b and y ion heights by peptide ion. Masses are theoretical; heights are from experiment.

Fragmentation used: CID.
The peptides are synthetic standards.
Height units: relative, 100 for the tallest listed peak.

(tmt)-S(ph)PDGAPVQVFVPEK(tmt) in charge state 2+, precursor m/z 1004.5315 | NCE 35
376.276 22 y1
397.169 14 b1
505.318 4 y2
587.855 2 y8^2+
602.371 100 y3
609.248 48 b3
636.382 2 y9^2+
666.270 9 b4
700.411 3 y11^2+
701.440 16 y4
737.307 35 b5
757.924 3 y12^2+
806.451 7 y13^2+
834.360 6 b6
848.508 23 y5
933.428 20 b7
947.576 15 y6
1061.487 7 b8
1075.635 13 y7
1160.555 11 b9
1174.703 4 y8
1271.756 51 y9
1307.623 11 b10
1342.793 7 y10
1399.815 57 y11
1406.692 38 b11
1514.842 1 y12
1611.894 26 y13
1632.787 5 b13

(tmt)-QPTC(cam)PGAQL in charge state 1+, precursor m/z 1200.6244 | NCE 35
358.229 17 b1
455.282 2 b2
485.272 39 y5
556.329 13 b3
645.302 14 y6
716.360 77 b4
813.413 3 b5
843.403 100 y8
870.434 14 b6
941.471 45 b7
1069.530 75 b8

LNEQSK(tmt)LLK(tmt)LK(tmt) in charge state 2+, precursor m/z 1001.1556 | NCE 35
376.276 100 y1
465.266 5 b6^2+
489.360 52 y2
572.267 7 b5
715.526 2 y6^2+
756.979 32 b9^2+
759.042 5 y7^2+
813.521 23 b10^2+
823.071 40 y8^2+
846.618 1 y3
887.592 2 y9^2+
929.525 18 b6
944.614 7 y10^2+
959.702 3 y4
1072.786 1 y5
1430.044 2 y6
1512.951 51 b9
1626.035 47 b10
1645.134 6 y8
1774.177 2 y9

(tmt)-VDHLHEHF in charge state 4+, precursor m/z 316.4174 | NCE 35
166.086 34 y1
216.598 1 y3^2+
228.115 1 y5^3+
273.801 37 y6^3+
277.827 27 b5^3+
285.127 7 y4^2+
291.166 13 b3^2+
303.145 3 y2
320.842 1 b6^3+
329.239 12 b1
341.669 12 y5^2+
347.708 3 b4^2+
366.528 100 b7^3+
410.198 20 y6^2+
416.237 12 b5^2+
432.188 9 y3
444.266 22 b2
467.712 6 y7^2+
480.759 22 b6^2+
569.247 1 y4
581.324 4 b3

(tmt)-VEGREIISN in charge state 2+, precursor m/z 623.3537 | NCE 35
329.239 33 b1
336.206 25 b4^2+
400.727 54 b5^2+
457.269 33 b6^2+
458.281 83 b2
459.238 17 y8^2+
515.303 12 b3
575.304 4 y5
671.404 4 b4
788.426 100 y7
800.446 8 b5
913.530 8 b6
917.469 58 y8

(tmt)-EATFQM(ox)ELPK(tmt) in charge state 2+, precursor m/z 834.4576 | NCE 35
359.213 7 b1
376.276 35 y1
430.250 2 b2
473.328 5 y2
495.778 2 y6^2+
531.298 8 b3
569.312 2 y7^2+
586.413 1 y3
619.836 7 y8^2+
655.355 5 y9^2+
678.366 2 b4
715.455 5 y4
806.425 100 b5
862.491 3 y5
953.460 5 b6
1082.503 1 b7
1137.618 6 y7
1195.587 5 b8
1238.665 3 y8
1292.639 20 b9
1309.702 4 y9

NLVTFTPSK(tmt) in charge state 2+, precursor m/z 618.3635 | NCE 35
228.134 4 b2
327.203 18 b3
331.208 23 y4^2+
376.276 27 y1
404.742 2 y5^2+
428.250 7 b4
455.266 3 y6^2+
463.308 3 y2
504.800 11 y7^2+
560.361 100 y3
561.342 33 y8^2+
575.319 18 b5
661.408 41 y4
676.366 48 b6
773.419 1 b7
808.477 18 y5
860.451 10 b8
909.524 37 y6
1008.593 4 y7